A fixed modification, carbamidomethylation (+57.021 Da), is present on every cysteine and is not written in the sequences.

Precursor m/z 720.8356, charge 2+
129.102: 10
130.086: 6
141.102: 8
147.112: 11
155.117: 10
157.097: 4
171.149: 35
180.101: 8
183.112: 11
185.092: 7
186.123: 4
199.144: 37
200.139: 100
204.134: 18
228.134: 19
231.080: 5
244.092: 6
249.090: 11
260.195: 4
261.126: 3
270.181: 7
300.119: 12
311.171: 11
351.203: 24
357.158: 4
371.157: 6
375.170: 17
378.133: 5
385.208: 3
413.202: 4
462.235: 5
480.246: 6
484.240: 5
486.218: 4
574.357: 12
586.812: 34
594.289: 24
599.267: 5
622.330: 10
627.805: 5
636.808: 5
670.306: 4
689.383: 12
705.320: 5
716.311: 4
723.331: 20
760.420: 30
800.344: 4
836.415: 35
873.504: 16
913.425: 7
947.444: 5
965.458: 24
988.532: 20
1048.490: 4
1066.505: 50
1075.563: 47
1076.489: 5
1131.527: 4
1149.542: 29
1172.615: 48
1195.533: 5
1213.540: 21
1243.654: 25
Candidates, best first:
- NIM[+15.9949]TELENEFGK 99%
Formula: C61H97N15O23S | Mass error: -2.5 ppm | Share of listed intensity explained: 52% | Protein match: Aspartate kinase (Fjoh_1216, A5FKM7) | Residues: 35-46 | Order not fixed by the main ion series: N1-I2
Ion assignments: y1 +K at 147.11; y2 +G at 204.13; y3 +F at 351.20; y4 +E at 480.25; y5 +N at 594.29; y6 +E at 723.33; y7 +L at 836.42; y8 +E at 965.46; y9 +T at 1066.51; y10 +M[+15.9949] at 1213.54; b2 +NI at 228.13; b3 +M[+15.9949] at 375.17; y1-H2O at 129.10; y1-NH3 at 130.09; y2-H2O at 186.12; y4-H2O at 462.24; y6-H2O at 705.32; y8-H2O at 947.44; y9-H2O at 1048.49; y10-CH4SO at 1149.54; y10-H2O at 1195.53; b3-CH4SO at 311.17; b3-H2O at 357.16; a2 at 200.14; internal M[+15.9949]T-H2O at 231.08; internal EN at 244.09; internal M[+15.9949]T at 249.09; internal IM[+15.9949] at 261.13; internal M[+15.9949]TE at 378.13; internal ELEN at 486.22
Likely also present: VVAPSDLADSNLLK (2+, m/z 721.40): b2 at 199.14; y2 at 260.20; b3 at 270.18; y5 at 574.36; y6 at 689.38; y7 at 760.42; y8 at 873.50; y9 at 988.53; y10 at 1075.56; y11 at 1172.62; y12 at 1243.65

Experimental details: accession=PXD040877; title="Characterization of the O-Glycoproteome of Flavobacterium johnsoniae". This sample is of Flavobacterium johnsoniae UW101 origin. Recorded for this sample: strain: UW101; extract: SDS-PAGE gel bands, trypsin digest. The peptides come from proteins digested with trypsin. Instrument used: Orbitrap Fusion Lumos.